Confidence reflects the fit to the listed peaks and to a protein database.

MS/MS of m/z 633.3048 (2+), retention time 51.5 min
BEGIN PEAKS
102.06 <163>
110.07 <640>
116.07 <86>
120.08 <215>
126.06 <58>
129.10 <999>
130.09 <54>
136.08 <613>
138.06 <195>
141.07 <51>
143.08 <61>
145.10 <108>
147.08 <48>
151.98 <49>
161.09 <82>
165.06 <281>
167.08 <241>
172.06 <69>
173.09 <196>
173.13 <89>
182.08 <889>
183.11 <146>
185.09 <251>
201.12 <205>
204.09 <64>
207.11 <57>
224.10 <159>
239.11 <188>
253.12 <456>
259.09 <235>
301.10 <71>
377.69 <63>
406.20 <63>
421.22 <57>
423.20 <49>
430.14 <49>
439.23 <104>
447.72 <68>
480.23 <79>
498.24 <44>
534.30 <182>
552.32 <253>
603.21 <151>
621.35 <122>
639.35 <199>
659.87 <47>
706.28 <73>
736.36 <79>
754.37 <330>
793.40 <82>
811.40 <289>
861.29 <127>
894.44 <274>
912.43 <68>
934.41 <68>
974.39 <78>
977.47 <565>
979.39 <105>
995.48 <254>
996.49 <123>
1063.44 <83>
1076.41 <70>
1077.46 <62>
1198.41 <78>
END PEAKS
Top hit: HTVTLSDGTTAY (99%)
Elemental formula: C54H84N14O21 | Monoisotopic mass: 1264.5935 Da | Explained intensity: 53% | Taxon: Homo sapiens | Residues whose order the peaks leave open: H1-T2, V3-T4
Peak annotations: 110.07 is imm(H); 136.08 is imm(Y); 145.10 is int. TA-CO; 173.09 is int. TA; 173.13 is int. TV-CO; 182.08 is y1; 183.11 is int. TV-H2O; 201.12 is int. TV; 239.11 is b2; 253.12 is y2; 377.69 is b7^2; 406.20 is b8^2; 421.22 is b4-H2O; 439.23 is b4; 447.72 is b9-H2O^2; 498.24 is b10-H2O^2; 534.30 is b5-H2O; 552.32 is b5; 621.35 is b6-H2O; 639.35 is b6; 736.36 is b7-H2O; 754.37 is b7; 793.40 is b8-H2O; 811.40 is b8; 894.44 is b9-H2O; 912.43 is b9; 995.48 is b10-H2O

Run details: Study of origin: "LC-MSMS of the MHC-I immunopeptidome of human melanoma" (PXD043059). The specimen is from Homo sapiens. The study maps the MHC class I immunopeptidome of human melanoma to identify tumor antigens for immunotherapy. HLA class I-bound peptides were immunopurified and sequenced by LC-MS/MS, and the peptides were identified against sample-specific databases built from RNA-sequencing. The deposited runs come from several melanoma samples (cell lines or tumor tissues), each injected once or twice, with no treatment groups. Sample details: extract: MHC class I immunoprecipitated peptides. The analysis was done without digesting the sample with a protease. Spectra were acquired on orbitrap.